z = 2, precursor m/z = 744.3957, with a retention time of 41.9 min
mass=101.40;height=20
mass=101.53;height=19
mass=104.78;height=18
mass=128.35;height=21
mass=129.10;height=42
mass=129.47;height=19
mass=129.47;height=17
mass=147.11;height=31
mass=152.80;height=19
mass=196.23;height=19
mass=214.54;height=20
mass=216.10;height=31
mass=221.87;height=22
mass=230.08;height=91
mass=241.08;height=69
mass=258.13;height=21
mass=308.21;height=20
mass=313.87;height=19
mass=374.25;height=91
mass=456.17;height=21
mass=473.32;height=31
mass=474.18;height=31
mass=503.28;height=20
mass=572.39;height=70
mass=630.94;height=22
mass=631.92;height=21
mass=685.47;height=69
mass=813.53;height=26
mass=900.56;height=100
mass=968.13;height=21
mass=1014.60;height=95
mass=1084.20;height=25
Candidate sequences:
1) [Acetyl]-TDNTNSQLVVRAK 99%
Molecular formula: C61H106N20O23; Calculated mass: 1486.7740 Da; Error: +1.9 ppm; Cleavages seen: 8 of 12; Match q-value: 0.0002; Source protein: Rho guanine nucleotide exchange factor 7 (Arhgef7, Q9ES28); Protein positions: 159-171; Measured neutral mass: 1486.777 Da; Order not shown by the fragments: T1-T4, R11-A12
Annotation:
129.10 → y1-H2O
147.11 → y1
216.10 → internal NT
230.08 → internal DN
241.08 → b2-H2O
374.25 → y3
456.17 → b4-H2O
473.32 → y4
474.18 → b4
572.39 → y5
685.47 → y6
813.53 → y7
900.56 → y8
1014.60 → y9

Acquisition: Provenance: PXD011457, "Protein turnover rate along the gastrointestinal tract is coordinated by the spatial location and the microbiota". organism=Mus musculus. Recorded for this sample: fraction: SAX fraction pH 11. Protease used: trypsin. The fragments were produced by HCD.